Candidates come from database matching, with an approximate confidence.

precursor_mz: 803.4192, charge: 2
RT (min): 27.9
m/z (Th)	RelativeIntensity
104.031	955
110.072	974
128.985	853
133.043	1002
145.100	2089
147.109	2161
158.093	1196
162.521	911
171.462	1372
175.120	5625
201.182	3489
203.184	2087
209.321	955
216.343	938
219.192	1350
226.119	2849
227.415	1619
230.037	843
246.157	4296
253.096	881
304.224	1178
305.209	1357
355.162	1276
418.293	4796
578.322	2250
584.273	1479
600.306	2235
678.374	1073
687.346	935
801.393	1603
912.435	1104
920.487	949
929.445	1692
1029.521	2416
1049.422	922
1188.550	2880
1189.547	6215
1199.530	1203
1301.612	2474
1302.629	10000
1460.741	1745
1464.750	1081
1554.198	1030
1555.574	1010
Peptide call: [iTRAQ8plex]-LC[Carbamidomethyl]VQNSPQEAR 0.99
Modifications: an iTRAQ 8-plex tag on the N-terminus and carbamidomethylation on C2 | Monoisotopic mass: 1604.8247 Da | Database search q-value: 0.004 | Protein: Cleavage stimulation factor subunit 2 (CSTF2, A0A452EY28) | Measured neutral mass: 1604.824 Da | Order taken from the database: P7-E9
Peak assignments:
y1 175.120
y2 246.157
y5 600.306
y6 687.346
y7 801.393
y8 929.445
y10 1188.550
b1 418.293
b2 578.322
y1-NH3 158.093
y8-NH3 912.435
internal PQE 355.162
immonium C(cam) 133.043

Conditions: The sample was sourced from Capra hircus. Sample details: strain: Anhui white goat; material: ovary; itraq mix: prepubertal and pubertal ovaries. The peptides come from proteins digested with trypsin. Recorded on Q Exactive HF.